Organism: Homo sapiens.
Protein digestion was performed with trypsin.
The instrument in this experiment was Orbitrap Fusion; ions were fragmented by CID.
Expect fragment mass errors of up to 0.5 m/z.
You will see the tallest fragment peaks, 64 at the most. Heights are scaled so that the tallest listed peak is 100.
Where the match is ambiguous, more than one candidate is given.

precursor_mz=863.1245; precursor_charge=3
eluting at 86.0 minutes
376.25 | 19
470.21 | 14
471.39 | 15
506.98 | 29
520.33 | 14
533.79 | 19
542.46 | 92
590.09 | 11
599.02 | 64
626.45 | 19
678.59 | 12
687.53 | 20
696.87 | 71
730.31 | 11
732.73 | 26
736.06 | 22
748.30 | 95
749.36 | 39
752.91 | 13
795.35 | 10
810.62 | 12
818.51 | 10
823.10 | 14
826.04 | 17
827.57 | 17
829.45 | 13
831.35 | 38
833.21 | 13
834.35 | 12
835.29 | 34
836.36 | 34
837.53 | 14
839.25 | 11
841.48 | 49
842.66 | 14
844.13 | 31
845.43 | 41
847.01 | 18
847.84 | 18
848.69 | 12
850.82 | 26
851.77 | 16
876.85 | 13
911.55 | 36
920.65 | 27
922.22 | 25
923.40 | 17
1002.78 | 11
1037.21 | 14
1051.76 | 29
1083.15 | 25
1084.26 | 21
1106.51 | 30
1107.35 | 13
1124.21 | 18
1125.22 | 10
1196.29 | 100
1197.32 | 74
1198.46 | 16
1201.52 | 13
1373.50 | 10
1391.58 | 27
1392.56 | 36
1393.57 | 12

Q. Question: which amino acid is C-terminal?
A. Lysine (K)

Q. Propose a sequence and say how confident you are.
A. (tmt)-AASSPSNPAALPVASDSSPMGSK(tmt)
Reliability: fairly high, 90%
Not ruled out: none in contention

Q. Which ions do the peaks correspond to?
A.
  376.25 y1
  748.30 y5
  835.29 y6
  922.22 y7
  1037.21 y8
  1124.21 y9
  1391.58 y12
  752.91 y13 2+
  844.13 b7
  1196.29 b11
  599.02 b11 2+
  1392.56 b13
  696.87 b13 2+
  732.73 b14 2+
  833.21 b16 2+
  876.85 b17 2+
  1106.51 b22 2+
  911.55 b18-H2O 2+
  730.31 b6 or y5-H2O
  749.36 y5 M+1
  923.40 y7 M+1
  1125.22 y9 M+1
  1197.32 b11 M+1
  1393.57 b13 M+1

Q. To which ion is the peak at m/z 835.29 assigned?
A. The annotation at m/z 835.29 is y6, which stands for the last 6 residues (SPMGSK), charge 1+.

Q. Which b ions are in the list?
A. b7, b11, b13, b14, b16, b17 and b22.

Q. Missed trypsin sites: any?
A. None present.